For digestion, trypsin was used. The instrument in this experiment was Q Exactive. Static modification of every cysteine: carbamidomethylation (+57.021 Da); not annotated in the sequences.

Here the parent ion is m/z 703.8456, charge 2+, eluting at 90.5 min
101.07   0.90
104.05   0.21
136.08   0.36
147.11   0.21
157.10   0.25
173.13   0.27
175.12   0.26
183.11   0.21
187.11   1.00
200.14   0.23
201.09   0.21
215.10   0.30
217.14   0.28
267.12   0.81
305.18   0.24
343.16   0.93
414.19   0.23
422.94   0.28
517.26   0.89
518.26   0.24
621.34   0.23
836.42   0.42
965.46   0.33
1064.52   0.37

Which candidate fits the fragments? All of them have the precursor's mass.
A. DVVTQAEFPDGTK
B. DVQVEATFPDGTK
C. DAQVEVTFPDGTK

B

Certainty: firm
Matched peaks:
| m/z | ion |
|---|---|
| 101.07 | imm(Q) |
| 147.11 | y1 |
| 187.11 | a2 |
| 201.09 | int. EA |
| 215.10 | b2 |
| 305.18 | y3 |
| 343.16 | b3 |
| 517.26 | y5 |
| 836.42 | y8 |
| 965.46 | y9 |
| 1064.52 | y10 |